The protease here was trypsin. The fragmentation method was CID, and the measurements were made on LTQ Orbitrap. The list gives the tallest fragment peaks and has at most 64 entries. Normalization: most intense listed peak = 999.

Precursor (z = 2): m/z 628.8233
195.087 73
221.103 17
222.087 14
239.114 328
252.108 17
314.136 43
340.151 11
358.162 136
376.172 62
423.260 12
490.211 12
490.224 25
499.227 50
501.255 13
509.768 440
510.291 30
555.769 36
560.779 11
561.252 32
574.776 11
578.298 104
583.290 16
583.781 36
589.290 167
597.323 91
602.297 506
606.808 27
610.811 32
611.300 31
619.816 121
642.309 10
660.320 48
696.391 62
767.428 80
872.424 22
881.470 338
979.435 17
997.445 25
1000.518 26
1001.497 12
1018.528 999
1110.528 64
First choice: THHNAVSSYIK (prob. 99%)
Modified residues: none | Precursor mass error: +0.9 ppm | Share of listed intensity explained: 76% | Cleavages seen: 10 of 10 | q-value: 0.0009 | Precursor neutral mass: 1255.632 Da | Order not shown by the fragments: none
Peak identities: 221.103 (b2-H2O+); 239.114 (b2+); 252.108 (int HN); 358.162 (b3-H2O+); 376.172 (b3+); 423.260 (y3+); 490.211 (b4+); 490.224 (b9-H2O++); 499.227 (b9++); 501.255 (y9-NH3++); 509.768 (y9++); 510.291 (y4+); 555.769 (b10++); 561.252 (b5+); 578.298 (y10++); 597.323 (y5+); 619.816 (precursor-H2O++); 642.309 (b6-H2O+); 660.320 (b6+); 696.391 (y6+); 767.428 (y7+); 881.470 (y8+); 979.435 (b9-H2O+); 997.445 (b9+); 1000.518 (y9-H2O+); 1001.497 (y9-NH3+); 1018.528 (y9+); 1110.528 (b10+)